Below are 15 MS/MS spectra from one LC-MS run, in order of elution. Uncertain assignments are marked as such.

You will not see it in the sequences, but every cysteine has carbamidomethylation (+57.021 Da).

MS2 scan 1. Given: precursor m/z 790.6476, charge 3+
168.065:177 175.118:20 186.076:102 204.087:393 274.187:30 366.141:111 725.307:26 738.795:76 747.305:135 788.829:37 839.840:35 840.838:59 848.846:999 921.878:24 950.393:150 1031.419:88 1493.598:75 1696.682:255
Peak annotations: nothing assigned
Top candidate: unidentified

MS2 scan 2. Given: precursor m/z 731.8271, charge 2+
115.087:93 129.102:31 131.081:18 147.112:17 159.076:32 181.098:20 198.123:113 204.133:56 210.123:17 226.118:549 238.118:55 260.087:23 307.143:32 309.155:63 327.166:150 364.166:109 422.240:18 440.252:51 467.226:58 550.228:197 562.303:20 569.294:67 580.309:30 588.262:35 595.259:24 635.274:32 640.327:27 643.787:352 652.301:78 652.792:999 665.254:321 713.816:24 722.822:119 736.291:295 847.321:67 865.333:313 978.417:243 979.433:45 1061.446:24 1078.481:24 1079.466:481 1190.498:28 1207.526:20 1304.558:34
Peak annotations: nothing assigned
Top candidate: no confident match

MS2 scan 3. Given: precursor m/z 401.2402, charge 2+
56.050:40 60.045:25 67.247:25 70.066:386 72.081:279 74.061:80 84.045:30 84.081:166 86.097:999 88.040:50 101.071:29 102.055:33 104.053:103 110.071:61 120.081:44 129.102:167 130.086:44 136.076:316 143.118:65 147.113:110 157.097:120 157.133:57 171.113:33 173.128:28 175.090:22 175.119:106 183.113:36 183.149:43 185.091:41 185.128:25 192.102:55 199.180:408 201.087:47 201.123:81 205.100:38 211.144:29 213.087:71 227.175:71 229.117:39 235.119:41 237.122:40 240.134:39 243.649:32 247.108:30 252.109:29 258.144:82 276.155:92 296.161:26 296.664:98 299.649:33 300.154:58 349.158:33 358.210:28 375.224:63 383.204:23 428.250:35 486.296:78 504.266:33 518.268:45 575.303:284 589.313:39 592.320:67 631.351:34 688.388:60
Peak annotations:
y1 147.113
y2 276.155
y3 375.224
y4 504.266
y5 575.303
y6 688.388
b2 227.175
y1-H2O 129.102
y1-NH3 130.086
y2-H2O 258.144
a2 199.180
int. IA-CO 157.133
int. IA 185.128
int. AE 201.087
int. EV-CO 201.123
int. EV 229.117
int. AEV 300.154
immonium V 72.081
immonium E-H2O 84.045
immonium K-NH3 84.081
immonium L/I 86.097
immonium E 102.055
Top candidate: LIAEVEK, 95%
Molecular formula: C36H64N8O12
Precursor mass error: +1.8 ppm
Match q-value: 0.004

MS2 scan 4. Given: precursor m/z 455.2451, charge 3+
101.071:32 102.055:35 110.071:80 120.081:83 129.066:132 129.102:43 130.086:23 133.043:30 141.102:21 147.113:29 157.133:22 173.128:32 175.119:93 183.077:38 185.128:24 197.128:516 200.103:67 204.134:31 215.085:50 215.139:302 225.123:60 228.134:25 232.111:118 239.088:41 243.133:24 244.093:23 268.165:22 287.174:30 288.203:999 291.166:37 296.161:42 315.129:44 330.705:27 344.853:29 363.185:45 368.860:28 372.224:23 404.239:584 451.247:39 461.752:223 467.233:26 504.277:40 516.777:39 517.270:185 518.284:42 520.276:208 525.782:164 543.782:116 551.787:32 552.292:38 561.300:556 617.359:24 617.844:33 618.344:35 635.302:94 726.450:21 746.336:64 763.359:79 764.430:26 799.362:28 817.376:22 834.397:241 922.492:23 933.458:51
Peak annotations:
y1 147.113
y9(2+) 525.782
y10(2+) 561.300
y11(2+) 617.844
b2 243.133
b9(2+) 516.777
b10(2+) 552.292
y1-H2O 129.102
y1-NH3 130.086
y9-NH3(2+) 517.270
b2-H2O 225.123
b3-H2O 296.161
b10-NH3(2+) 543.782
a1 102.055
a2 215.139
immonium Q 101.071
y11(2+) M+1 618.344
Top candidate: ELAKVAQEYANK, 65%; or none of these, 35%

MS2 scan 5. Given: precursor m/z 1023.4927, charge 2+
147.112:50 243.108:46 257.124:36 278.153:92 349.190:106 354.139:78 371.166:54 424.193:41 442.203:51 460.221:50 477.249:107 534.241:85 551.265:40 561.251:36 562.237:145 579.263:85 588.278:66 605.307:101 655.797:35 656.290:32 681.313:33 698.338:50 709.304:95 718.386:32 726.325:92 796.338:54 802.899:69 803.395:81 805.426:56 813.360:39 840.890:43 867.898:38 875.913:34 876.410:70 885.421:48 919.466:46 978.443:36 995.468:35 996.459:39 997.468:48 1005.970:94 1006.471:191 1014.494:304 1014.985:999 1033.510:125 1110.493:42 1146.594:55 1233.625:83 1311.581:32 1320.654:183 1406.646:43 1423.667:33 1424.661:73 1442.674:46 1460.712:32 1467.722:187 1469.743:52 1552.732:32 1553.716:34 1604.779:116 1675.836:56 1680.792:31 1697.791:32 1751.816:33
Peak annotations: nothing assigned
Top candidate: no peptide assigned

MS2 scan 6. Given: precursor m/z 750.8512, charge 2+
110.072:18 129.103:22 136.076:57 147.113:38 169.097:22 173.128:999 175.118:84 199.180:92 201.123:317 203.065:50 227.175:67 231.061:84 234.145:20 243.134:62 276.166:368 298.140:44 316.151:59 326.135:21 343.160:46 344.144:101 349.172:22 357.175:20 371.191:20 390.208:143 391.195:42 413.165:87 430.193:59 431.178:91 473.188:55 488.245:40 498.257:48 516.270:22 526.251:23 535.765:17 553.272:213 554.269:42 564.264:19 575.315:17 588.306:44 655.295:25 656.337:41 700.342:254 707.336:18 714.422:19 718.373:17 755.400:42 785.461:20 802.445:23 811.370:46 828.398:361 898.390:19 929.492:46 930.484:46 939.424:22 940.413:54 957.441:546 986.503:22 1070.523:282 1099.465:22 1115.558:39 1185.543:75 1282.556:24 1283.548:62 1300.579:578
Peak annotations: nothing assigned
Top candidate: unassigned

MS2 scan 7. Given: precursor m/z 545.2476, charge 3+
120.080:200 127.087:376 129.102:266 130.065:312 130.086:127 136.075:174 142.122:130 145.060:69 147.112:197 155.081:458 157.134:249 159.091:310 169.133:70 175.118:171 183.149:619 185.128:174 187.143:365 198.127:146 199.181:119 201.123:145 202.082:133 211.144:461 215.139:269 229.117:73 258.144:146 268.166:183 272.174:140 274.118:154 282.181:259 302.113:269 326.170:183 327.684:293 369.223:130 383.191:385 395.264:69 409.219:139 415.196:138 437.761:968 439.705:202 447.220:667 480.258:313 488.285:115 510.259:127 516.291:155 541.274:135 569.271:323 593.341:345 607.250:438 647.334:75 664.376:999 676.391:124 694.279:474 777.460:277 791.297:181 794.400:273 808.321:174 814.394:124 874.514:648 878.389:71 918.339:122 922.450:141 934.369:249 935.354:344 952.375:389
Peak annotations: nothing assigned
Top candidate: no peptide assigned
A peptide near this m/z would explain some peaks: LTPLAIAYAR (2+, m/z 544.83): y1 175.118, b2 215.139, y3 409.219, y4 480.258, y5 593.341, y6 664.376, y7 777.460, y8 874.514

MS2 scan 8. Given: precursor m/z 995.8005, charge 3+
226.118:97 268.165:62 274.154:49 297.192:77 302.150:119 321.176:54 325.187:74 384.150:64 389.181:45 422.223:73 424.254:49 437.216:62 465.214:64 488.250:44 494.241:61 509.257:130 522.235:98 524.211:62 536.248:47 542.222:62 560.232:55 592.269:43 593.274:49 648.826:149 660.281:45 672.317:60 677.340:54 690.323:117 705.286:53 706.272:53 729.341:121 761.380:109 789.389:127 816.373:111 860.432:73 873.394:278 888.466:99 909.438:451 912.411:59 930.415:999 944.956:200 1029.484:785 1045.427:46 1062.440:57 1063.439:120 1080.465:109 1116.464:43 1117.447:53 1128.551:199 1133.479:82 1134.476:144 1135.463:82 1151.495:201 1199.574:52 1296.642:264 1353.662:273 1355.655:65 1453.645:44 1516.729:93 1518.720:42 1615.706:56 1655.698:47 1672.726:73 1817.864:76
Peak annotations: nothing assigned
Top candidate: not identified

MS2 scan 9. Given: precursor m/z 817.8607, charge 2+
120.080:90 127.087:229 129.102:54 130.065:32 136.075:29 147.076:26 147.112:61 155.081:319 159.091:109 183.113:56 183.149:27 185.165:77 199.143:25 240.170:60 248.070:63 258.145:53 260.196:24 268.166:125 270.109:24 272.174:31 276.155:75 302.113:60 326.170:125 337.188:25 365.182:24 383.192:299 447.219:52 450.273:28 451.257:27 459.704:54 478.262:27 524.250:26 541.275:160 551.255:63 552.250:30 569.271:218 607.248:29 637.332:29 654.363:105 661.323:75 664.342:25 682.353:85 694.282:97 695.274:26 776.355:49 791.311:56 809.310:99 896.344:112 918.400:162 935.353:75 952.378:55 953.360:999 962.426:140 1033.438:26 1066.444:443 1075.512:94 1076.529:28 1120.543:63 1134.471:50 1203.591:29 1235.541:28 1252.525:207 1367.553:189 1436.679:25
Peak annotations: nothing assigned
Top candidate: none found

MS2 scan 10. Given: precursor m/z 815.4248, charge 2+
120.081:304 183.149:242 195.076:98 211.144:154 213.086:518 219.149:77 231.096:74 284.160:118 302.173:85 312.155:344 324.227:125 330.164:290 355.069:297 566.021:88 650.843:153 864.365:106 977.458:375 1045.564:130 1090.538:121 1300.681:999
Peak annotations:
y8 864.365
y9 977.458
y10 1090.538
y12 1300.681
y12(2+) 650.843
b2 231.096
b3 330.164
b2-H2O 213.086
b3-H2O 312.155
a3 302.173
int. PL-CO 183.149
int. PL 211.144
int. PLI 324.227
Top candidate: (+42.01)-STVPLILEDVEMGGK, 90%
Molecular formula: C71H120N16O25S
Precursor mass error: +1.2 ppm
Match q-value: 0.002
From protein: Uncharacterized protein (NEZAVI_LOCUS12762, A0A9P0HMA8)
Protein positions: 2-16

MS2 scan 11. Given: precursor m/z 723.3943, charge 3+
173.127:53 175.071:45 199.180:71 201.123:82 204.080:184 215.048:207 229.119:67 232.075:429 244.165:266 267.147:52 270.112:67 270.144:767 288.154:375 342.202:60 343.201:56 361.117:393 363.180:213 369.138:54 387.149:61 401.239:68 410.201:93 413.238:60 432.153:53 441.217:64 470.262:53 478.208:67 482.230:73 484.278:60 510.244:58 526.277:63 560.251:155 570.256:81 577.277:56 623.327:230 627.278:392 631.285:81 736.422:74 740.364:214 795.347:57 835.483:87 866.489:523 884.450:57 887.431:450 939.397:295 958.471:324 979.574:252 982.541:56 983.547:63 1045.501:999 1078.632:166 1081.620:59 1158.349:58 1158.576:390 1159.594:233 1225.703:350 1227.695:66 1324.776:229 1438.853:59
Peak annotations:
y2 244.165
y7 866.489
y8 979.574
y9 1078.632
y10 1225.703
y11 1324.776
b2 232.075
b3 361.117
b4 432.153
a2 204.080
int. DIL 342.202
int. PHQ 363.180
int. EAAD 387.149
int. ADIL 413.238
int. PHQF 510.244
int. HQFI 526.277
int. PHQFI 623.327
Top candidate: ACEAADILVFVLPHQFIPK, 98%
Molecular formula: C102H158N24O26S
Precursor mass error: +5.1 ppm
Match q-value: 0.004
From protein: Glycerol-3-phosphate dehydrogenase [NAD(+)] (NEZAVI_LOCUS13055, A0A9P0HMN7)
Protein positions: 85-103

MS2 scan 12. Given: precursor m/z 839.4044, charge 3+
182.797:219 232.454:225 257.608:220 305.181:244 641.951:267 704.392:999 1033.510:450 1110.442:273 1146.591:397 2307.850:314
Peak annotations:
y3 305.181
y8 704.392
y11 1033.510
y12 1146.591
b9 1110.442
Top candidate: LMYECNPMAFIIEEAGGLATTGK, 60%; or none of these, 40%

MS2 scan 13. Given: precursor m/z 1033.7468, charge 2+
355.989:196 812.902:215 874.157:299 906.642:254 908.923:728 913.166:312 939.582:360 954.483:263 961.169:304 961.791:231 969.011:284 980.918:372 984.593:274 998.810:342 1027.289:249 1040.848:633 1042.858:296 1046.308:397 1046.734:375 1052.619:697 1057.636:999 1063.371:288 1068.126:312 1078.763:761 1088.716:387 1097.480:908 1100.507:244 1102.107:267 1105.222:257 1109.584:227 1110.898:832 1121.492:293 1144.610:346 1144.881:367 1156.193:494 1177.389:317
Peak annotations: nothing assigned
Top candidate: no reliable match

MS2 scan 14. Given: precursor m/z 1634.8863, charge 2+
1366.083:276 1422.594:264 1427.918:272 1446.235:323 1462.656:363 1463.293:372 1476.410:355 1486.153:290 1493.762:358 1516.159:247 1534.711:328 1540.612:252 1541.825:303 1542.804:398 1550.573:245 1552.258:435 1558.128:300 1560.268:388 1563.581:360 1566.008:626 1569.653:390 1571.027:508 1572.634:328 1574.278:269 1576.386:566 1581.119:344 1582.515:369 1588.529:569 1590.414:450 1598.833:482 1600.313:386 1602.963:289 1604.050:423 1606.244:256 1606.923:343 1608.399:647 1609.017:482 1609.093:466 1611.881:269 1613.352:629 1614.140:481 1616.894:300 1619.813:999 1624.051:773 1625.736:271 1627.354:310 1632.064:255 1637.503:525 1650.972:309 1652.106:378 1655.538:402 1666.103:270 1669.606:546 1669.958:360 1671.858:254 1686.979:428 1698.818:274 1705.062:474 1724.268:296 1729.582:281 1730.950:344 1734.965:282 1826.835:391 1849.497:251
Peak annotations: nothing assigned
Top candidate: unassigned

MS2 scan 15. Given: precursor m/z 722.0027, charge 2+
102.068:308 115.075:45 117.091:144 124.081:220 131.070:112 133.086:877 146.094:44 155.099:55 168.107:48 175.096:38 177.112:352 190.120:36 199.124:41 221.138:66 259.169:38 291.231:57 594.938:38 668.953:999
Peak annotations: nothing assigned
Top candidate: no peptide assigned

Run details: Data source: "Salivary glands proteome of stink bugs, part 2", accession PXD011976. The analysed material came from Nezara viridula. Salivary glands from four mature females dissected, crushed and sonicated in extraction buffer; reduced, alkylated, cleaned up with a 2D Clean-Up Kit, digested in solution with trypsin; LC-MS/MS on Q Exactive Plus, positive ion mode. Digestion protease: trypsin. Analysis was carried out on Q Exactive Plus.